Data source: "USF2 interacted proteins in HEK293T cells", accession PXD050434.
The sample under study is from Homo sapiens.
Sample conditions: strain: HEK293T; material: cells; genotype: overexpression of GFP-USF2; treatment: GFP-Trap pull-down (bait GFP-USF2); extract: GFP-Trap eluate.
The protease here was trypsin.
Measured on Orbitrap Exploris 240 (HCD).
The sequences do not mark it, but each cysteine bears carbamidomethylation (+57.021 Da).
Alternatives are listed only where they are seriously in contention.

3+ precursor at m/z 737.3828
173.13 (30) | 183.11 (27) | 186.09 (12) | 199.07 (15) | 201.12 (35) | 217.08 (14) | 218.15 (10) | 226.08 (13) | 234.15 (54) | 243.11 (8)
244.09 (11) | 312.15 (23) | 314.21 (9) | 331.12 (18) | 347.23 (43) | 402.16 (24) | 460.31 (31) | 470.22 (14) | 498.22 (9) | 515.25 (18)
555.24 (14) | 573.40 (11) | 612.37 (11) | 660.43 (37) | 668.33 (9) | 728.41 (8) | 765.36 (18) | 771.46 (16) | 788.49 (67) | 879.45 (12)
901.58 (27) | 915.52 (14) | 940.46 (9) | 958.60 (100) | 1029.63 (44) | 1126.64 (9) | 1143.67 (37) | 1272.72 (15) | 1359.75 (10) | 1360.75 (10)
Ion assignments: 218.15 y2; 915.52 y8; 940.46 b16 2+; 201.12 y2-NH3; 314.21 y3-NH3; 183.11 b2-NH3
Likeliest peptide: KAMEVEIEDLHLQIDDIAK
Est. probability: 60%